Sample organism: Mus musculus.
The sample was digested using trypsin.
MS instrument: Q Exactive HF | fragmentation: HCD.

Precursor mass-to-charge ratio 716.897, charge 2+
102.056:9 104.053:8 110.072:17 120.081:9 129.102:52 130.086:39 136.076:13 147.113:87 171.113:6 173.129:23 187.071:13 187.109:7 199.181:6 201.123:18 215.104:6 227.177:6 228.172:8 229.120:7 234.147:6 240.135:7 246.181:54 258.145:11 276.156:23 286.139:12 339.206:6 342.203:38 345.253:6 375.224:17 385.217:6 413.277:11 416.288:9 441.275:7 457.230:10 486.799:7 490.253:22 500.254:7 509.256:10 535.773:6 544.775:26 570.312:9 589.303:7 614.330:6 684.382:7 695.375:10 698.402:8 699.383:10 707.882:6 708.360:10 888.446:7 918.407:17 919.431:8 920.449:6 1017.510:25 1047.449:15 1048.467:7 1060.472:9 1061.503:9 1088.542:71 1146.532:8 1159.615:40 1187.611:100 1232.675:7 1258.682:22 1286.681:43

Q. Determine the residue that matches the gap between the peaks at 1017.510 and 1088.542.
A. The gap comes to 71.032. The residue that fits is alanine (A), residue mass 71.037.

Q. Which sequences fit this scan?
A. SLMELRGTEAVVK 0.98

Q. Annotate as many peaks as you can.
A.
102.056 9 imm E
104.053 8 imm M
110.072 17 none
120.081 9 none
129.102 52 y1-H2O+
130.086 39 y1-NH3+
136.076 13 none
147.113 87 y1+
171.113 6 int(AV)
173.129 23 a2+
187.071 13 none
187.109 7 none
199.181 6 none
201.123 18 b2+
215.104 6 none
227.177 6 none
228.172 8 y2-H2O+
229.120 7 none
234.147 6 none
240.135 7 none
246.181 54 y2+
258.145 11 none
276.156 23 none
286.139 12 none
339.206 6 none
342.203 38 none
345.253 6 y3+
375.224 17 none
385.217 6 none
413.277 11 none
416.288 9 y4+
441.275 7 none
457.230 10 none
486.799 7 y9++
490.253 22 none
500.254 7 b9-H2O++
509.256 10 b9++
535.773 6 b10-H2O++
544.775 26 b10++
570.312 9 none
589.303 7 none
614.330 6 none
684.382 7 none
695.375 10 none
698.402 8 none
699.383 10 none
707.882 6 none
708.360 10 none
888.446 7 none
918.407 17 none
919.431 8 none
920.449 6 none
1017.510 25 b9+
1047.449 15 none
1048.467 7 none
1060.472 9 none
1061.503 9 none
1088.542 71 b10+
1146.532 8 none
1159.615 40 a11+
1187.611 100 b11+
1232.675 7 y11+
1258.682 22 a12+
1286.681 43 b12+

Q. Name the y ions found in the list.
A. y1, y2, y3, y4, y9 and y11.

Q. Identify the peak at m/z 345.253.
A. The m/z 345.253 peak is y3+, meaning the last 3 residues (VVK), charge 1+.

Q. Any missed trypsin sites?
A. Uncut after R6; total 1.